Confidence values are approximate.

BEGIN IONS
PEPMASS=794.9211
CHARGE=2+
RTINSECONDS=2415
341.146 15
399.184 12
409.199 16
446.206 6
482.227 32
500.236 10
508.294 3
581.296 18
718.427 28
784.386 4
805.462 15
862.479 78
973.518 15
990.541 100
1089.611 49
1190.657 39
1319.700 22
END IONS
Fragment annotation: 508.29: y4; 718.43: y6 +PL; 805.46: y7 +S; 862.48: y8 +G; 990.54: y9 +Q; 1089.61: y10 +V; 1190.66: y11 +T; 1319.70: y12 +E; 399.18: b3 +[Acetyl]-VQE; 500.24: b4 +T; 784.39: b7 +VQG; 973.52: y9-NH3; 482.23: b4-H2O; 581.30: b5-H2O
Sequence: [Acetyl]-VQETVQGSPLVYAR (confident, 99%)
Elemental formula: C70H113N19O23
Calculated monoisotopic mass: 1587.8257 Da
Mass error: +1.2 ppm
Explained intensity: 92%
Cleavages seen: 8 of 13
Neutral mass: 1587.828 Da
Residues whose order the peaks leave open: V1-Q2, P9-L10, V11-R14

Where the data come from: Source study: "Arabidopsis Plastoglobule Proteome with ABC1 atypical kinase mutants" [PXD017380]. Sample species: Arabidopsis thaliana. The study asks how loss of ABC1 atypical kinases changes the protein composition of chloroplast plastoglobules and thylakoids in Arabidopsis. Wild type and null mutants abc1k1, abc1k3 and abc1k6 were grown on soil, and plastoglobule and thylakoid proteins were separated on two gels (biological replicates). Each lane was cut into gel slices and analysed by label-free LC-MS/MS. Sample conditions: strain: Col-0; time: 2.5 weeks growth; medium: soil, 16 hour photoperiod. Protease used: trypsin. Instrument | Q Exactive.